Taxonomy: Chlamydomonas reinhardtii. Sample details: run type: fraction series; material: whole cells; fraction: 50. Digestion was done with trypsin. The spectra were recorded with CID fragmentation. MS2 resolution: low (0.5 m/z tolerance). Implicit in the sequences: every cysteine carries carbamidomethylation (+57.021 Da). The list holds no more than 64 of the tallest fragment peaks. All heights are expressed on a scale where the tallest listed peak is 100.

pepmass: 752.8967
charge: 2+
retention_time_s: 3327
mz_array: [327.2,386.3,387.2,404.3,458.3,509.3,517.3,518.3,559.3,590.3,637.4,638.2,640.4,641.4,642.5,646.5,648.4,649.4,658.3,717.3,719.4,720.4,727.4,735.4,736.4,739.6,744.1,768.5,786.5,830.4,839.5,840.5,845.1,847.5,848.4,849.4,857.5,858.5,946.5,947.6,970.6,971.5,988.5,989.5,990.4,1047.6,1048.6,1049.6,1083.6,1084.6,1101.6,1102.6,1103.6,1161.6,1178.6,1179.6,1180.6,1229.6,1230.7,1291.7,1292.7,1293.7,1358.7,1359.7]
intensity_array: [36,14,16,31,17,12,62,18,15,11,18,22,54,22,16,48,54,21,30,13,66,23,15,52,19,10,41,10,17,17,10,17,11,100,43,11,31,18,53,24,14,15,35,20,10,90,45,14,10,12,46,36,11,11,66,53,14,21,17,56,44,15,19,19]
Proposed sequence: NVLMTVQAMLQEK - 99%
Molecular formula: C64H113N17O20S2; Precursor error: -0.0 ppm; Bond coverage: 11 of 12; Organism: Chlamydomonas reinhardtii; Measured neutral mass: 1503.779 Da; Order not fixed by the main ion series: N1-V2
Fragment matches:
y3 404.3
y4 517.3
y5 648.4
y6 719.4
y7 847.5
y8 946.5
y9 1047.6
y10 1178.6
y11 1291.7
y11 2+ 646.5
b3 327.2
b4 458.3
b5 559.3
b6 658.3
b7 786.5
b8 857.5
b9 988.5
b10 1101.6
b11 1229.6
b12 1358.7
y3-H2O 386.3
y3-NH3 387.2
y7-NH3 830.4
y10-NH3 1161.6
b6-H2O 640.4
b7-H2O 768.5
b8-H2O 839.5
b8-NH3 840.5
b9-H2O 970.6
b9-NH3 971.5
b10-H2O 1083.6
b10-NH3 1084.6
prec-H2O 2+ 744.1
y4 isotope 518.3
y5 isotope 649.4
y6 isotope 720.4
y7 isotope 848.4
b8 isotope 858.5
y8 isotope 947.6
b9 isotope 989.5
y9 isotope 1048.6
b10 isotope 1102.6
y10 isotope 1179.6
b11 isotope 1230.7
y11 isotope 1292.7
b12 isotope 1359.7